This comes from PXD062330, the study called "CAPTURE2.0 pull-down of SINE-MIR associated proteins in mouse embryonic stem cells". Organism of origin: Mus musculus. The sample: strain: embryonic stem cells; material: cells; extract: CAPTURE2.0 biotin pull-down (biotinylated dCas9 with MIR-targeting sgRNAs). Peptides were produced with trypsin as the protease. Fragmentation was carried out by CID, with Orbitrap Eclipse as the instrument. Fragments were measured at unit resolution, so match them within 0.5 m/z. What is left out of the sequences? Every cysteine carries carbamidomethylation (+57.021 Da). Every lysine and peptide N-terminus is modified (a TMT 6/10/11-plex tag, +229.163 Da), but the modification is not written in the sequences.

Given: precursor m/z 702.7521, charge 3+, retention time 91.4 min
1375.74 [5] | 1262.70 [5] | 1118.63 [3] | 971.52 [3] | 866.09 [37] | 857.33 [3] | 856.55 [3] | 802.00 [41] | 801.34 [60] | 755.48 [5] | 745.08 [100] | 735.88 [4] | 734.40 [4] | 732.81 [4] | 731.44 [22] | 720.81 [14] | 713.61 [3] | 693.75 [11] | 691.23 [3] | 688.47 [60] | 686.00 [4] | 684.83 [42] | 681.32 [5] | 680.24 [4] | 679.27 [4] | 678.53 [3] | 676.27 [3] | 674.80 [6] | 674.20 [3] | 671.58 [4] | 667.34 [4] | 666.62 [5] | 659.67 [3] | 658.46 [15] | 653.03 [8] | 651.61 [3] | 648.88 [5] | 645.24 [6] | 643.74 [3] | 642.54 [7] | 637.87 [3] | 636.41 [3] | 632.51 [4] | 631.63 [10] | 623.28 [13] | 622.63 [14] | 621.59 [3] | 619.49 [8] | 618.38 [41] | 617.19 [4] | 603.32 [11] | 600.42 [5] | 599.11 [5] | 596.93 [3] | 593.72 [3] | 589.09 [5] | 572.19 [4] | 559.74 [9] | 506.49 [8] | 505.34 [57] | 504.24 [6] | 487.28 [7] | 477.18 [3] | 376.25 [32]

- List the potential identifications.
  ALEVITDFSGIILEK
Certainty: 0.99

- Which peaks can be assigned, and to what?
  376.25 [y1], 505.34 [y2], 618.38 [y3], 731.44 [y4], 755.48 [b5], 856.55 [b6], 971.52 [b7], 1118.63 [b8], 603.32 [b9(2+)], 1262.70 [b10], 631.63 [b10(2+)], 1375.74 [b11], 688.47 [b11(2+)], 745.08 [b12(2+)], 801.34 [b13(2+)], 866.09 [b14(2+)], 487.28 [y2-H2O], 600.42 [y3-H2O], 622.63 [b10-H2O(2+)], 735.88 [b12-H2O(2+)], 506.49 [y2+i], 619.49 [y3+i]